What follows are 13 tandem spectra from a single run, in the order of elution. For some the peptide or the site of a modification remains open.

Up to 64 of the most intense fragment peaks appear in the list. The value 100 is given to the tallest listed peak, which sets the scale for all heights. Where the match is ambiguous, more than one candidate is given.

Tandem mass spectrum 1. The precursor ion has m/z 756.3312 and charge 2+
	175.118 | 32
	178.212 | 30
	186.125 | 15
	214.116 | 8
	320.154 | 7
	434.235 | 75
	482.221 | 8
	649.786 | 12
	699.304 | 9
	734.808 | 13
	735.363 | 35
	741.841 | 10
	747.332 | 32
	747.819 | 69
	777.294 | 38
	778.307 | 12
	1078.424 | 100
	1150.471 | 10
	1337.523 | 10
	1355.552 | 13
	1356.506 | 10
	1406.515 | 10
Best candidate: NVMHASDSVDSATR with a sodium ion in place of a proton (+21.982 Da); the site is not settled (uncertain)
Assignments: {"y1": 175.118, "a2": 186.125, "b2": 214.116, "y4": 434.235, "b4": 482.221, "y12^2+": 649.786, "y13^2+": 699.304, "y7": 735.363, "parent-H2O^2+": 747.332, "parent-NH3^2+": 747.819, "b7": 777.294, "b10": 1078.424, "y11-NH3": 1150.471, "b13": 1337.523}

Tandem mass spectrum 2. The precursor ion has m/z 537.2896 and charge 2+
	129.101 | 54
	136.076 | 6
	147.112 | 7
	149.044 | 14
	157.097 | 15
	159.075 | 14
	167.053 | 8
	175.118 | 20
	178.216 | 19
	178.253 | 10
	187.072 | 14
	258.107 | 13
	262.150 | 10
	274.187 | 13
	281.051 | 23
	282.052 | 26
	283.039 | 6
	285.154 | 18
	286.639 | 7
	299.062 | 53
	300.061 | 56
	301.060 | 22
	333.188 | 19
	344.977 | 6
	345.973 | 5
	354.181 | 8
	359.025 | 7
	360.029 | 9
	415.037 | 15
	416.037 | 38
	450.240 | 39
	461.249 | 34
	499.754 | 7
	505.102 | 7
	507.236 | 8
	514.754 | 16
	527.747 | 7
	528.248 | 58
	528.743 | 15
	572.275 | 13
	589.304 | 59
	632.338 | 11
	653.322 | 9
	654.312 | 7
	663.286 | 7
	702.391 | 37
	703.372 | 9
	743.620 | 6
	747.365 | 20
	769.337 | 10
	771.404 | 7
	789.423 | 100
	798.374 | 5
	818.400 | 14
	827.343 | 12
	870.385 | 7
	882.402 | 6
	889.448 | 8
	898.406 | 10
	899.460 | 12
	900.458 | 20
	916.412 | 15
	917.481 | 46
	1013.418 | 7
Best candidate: GVQSLQQASR (secure)
Assignments: {"a2": 129.101, "b2": 157.097, "int AS": 159.075, "y1": 175.118, "y2": 262.150, "b3": 285.154, "y5-NH3^2+": 286.639, "y3": 333.188, "b4-H2O": 354.181, "y8-H2O^2+": 450.240, "y4": 461.249, "y5-NH3": 572.275, "y5": 589.304, "y6": 702.391, "y7-H2O": 771.404, "y7": 789.423, "b9": 899.460, "y8-NH3": 900.458, "y8": 917.481}

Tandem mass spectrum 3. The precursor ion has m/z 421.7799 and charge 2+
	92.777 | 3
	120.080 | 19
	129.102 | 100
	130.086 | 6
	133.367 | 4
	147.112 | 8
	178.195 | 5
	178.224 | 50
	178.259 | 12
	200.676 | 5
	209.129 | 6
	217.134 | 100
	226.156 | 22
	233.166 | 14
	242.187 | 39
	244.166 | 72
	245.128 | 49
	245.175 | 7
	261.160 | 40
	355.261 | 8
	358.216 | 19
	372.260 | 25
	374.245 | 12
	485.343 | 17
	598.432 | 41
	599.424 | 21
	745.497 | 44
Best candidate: PFLLKPK (secure)
Termini: one end was not made by the enzyme
Assignments: {"imm. F": 120.080, "y1-H2O": 129.102, "y1-NH3": 130.086, "y1": 147.112, "a2": 217.134, "y2-H2O": 226.156, "int FL-CO": 233.166, "int LK": 242.187, "y2": 244.166, "b2": 245.128, "int FL": 261.160, "b3": 358.216, "y3": 372.260, "int FLL": 374.245, "y4": 485.343, "y5": 598.432, "y6": 745.497}

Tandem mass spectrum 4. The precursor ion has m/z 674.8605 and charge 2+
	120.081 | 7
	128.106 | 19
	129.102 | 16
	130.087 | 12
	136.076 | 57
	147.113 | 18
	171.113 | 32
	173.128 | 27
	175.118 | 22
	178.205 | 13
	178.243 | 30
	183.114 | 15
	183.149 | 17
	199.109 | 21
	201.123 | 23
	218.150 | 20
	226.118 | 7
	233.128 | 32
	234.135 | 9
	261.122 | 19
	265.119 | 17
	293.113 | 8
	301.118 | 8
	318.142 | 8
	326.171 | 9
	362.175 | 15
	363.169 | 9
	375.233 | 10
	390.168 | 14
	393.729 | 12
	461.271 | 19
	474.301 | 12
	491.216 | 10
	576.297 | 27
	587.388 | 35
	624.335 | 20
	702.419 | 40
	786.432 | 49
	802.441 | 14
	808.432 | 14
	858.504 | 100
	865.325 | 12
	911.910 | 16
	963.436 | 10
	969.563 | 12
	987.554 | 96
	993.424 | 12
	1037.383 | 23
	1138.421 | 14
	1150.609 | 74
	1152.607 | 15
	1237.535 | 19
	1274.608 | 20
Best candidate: unknown

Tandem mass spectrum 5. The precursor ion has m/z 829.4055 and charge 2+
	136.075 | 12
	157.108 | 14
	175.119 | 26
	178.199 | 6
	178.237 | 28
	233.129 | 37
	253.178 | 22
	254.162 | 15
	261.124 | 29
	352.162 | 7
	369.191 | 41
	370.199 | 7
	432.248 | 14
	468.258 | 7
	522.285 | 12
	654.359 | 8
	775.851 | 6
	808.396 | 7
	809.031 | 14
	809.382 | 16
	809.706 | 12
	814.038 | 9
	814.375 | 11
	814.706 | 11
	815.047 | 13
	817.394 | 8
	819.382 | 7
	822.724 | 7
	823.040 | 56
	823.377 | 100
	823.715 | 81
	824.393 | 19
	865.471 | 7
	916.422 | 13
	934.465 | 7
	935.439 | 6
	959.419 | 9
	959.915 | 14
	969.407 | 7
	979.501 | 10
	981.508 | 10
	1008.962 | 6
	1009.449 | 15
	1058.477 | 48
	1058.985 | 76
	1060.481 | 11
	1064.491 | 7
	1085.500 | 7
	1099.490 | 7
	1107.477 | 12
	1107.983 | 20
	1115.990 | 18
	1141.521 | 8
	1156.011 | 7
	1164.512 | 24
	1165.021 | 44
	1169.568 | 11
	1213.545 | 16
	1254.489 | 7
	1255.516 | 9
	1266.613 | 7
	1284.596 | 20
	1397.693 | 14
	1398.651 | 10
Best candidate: PYIDSTTMNIHHTK (uncertain)
Assignments: {"imm. Y": 136.075, "a2": 233.129, "b2": 261.124, "y4": 522.285, "y8": 981.508, "y10": 1169.568, "y11-H2O": 1266.613, "y11": 1284.596, "y12": 1397.693}

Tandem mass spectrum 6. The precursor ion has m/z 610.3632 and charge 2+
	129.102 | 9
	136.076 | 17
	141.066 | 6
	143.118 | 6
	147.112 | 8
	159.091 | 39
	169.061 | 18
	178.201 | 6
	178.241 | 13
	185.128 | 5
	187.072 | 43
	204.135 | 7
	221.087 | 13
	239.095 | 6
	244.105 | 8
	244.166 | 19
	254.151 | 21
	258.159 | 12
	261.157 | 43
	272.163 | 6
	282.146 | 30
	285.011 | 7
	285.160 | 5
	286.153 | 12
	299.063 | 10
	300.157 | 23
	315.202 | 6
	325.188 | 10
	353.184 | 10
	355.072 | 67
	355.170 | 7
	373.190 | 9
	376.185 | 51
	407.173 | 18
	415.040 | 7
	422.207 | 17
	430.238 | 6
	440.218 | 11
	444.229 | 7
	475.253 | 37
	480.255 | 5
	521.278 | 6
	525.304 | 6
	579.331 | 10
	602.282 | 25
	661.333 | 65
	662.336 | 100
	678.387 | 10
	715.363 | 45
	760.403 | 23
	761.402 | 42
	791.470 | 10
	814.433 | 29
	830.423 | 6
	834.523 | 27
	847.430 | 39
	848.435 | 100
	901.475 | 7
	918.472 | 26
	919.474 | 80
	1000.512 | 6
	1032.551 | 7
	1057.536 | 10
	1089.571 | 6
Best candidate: IGNTPLVQLHK (outside chance)
Assignments: {"y1-H2O": 129.102, "a2": 143.118, "y1": 147.112, "b3": 285.160, "y4": 525.304, "b7-NH3": 678.387, "y7": 834.523}

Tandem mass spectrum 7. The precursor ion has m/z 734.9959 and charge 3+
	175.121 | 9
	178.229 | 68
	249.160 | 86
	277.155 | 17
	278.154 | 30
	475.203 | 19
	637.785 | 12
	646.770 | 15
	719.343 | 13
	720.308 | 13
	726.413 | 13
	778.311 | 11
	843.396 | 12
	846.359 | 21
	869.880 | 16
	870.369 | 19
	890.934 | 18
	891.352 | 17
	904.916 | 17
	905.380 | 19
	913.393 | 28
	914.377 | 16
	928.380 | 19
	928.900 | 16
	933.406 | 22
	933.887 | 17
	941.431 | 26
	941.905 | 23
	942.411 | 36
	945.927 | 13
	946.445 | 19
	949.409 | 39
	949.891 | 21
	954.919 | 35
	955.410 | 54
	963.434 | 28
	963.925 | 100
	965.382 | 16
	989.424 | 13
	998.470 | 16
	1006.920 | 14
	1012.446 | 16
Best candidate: YLTSALFDEQREEAYAMK with a calcium ion in place of two protons (+37.947 Da); the site is not settled (uncertain)
Assignments: {"a2": 249.160, "b2": 277.155, "y2": 278.154, "b14^2+": 846.359, "y14^2+": 869.880, "y15^2+": 913.393, "b8": 949.409, "b16-NH3^2+": 954.919, "y16-NH3^2+": 955.410, "b16^2+": 963.434, "y16^2+": 963.925}

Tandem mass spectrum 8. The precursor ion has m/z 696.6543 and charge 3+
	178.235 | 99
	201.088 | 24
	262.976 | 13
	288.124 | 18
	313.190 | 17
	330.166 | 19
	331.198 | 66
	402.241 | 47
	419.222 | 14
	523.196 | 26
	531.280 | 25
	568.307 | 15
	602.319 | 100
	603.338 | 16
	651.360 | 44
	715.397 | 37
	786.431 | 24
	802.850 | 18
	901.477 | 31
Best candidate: unknown

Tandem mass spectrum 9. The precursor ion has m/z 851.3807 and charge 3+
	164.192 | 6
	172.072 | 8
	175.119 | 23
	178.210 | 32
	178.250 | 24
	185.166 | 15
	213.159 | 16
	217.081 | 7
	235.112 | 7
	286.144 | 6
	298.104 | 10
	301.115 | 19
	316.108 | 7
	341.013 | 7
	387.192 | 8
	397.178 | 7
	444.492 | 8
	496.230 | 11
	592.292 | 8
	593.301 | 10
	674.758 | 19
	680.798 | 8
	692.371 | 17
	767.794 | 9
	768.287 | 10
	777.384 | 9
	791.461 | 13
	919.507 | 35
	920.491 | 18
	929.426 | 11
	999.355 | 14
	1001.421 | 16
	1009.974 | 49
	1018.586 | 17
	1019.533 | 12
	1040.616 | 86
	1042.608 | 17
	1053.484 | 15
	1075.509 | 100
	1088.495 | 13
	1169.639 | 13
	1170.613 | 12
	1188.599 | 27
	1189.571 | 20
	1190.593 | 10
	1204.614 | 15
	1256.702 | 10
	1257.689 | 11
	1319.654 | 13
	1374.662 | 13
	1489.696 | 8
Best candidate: no confident match

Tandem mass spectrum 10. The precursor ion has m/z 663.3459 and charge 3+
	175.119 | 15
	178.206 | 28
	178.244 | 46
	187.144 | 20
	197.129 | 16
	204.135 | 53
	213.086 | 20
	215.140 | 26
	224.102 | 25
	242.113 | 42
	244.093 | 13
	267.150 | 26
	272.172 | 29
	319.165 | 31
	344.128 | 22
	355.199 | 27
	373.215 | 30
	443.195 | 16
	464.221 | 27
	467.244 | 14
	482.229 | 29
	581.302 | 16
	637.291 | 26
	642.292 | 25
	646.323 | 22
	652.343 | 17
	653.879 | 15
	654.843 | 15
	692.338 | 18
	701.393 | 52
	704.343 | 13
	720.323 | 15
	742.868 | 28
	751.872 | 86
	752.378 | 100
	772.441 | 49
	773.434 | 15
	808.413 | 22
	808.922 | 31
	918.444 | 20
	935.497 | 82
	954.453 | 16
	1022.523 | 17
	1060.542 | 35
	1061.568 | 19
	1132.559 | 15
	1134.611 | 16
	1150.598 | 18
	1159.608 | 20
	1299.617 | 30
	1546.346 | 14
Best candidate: ASTIIPDMVGHTIAVYN(+0.98)GK (probable)
Assignments: {"y2": 204.135, "b3-H2O": 242.113, "y3": 319.165, "int PDM": 344.128, "b4-H2O": 355.199, "b4": 373.215, "int PDMV": 443.195, "y4": 482.229, "y5": 581.302, "y14-H2O^2+": 742.868, "y14^2+": 751.872, "y14^2+ isotope": 752.378, "y15^2+": 808.413, "y10": 1060.542, "y11": 1159.608}

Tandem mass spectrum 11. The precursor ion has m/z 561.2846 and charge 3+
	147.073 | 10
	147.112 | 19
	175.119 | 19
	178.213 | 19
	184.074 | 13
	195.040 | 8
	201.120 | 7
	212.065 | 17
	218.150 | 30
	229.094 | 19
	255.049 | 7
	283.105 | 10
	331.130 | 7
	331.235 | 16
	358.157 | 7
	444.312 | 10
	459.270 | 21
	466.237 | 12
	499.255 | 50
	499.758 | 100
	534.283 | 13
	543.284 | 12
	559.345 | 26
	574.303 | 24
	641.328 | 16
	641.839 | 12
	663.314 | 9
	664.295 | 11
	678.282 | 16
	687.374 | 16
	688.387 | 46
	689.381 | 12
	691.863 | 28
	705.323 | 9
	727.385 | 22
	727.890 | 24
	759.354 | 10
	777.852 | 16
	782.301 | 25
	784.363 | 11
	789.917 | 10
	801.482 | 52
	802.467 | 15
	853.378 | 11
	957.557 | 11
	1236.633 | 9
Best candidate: unknown

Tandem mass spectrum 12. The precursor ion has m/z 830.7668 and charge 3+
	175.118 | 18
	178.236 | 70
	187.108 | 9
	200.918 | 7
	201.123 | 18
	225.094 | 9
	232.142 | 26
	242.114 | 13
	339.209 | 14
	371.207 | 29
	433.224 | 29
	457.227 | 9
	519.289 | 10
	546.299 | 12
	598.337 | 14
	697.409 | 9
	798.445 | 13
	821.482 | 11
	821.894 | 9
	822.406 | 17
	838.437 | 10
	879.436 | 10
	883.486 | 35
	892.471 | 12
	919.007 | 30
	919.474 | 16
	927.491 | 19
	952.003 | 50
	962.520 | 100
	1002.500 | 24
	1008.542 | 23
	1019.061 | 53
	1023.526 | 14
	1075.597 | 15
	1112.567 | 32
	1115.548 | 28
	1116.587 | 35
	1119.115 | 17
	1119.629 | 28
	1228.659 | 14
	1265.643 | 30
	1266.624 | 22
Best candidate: GTTSQIGGLSVLELGQETVNIHSK with a sodium ion in place of a proton (+21.982 Da); the site is not settled (uncertain)
Assignments: {"b3-H2O": 242.114, "y3": 371.207, "y5": 598.337, "y6": 697.409, "y7": 798.445, "y15^2+": 838.437, "y8": 927.491, "y18^2+": 952.003, "y19^2+": 1008.542, "y10": 1112.567, "b13": 1265.643}

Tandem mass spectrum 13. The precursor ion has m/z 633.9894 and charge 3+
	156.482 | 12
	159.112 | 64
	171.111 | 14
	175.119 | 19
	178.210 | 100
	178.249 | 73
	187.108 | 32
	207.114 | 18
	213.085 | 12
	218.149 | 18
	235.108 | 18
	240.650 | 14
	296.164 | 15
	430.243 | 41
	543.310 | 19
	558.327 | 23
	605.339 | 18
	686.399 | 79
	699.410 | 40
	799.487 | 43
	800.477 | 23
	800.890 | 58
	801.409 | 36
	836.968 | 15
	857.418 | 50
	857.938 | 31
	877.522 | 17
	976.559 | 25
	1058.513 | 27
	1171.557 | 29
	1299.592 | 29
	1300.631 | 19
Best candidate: SVIGMIGALDSYQLPDAK + a sodium ion in place of a proton (+21.982 Da) (site open) (uncertain)
Assignments: {"a2": 159.112, "b2": 187.108, "y2": 218.149, "y5": 543.310, "y15^2+": 800.890, "y16^2+": 857.418, "y10": 1171.557}

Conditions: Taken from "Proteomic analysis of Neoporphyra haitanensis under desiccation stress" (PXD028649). Taxon: Pyropia haitanensis. The study asks how the intertidal red alga Neoporphyra haitanensis responds at the protein level to desiccation and rehydration cycling. Thalli were air-dried to set relative water contents and then rehydrated. These runs compare fully hydrated thalli with thalli dried to 5% relative water content, using label-free proteomics. Recorded for this sample: material: thalli; treatment: desiccation to 5% relative water content. The protease here was trypsin. Fragmentation: HCD; instrument: Orbitrap Fusion Lumos.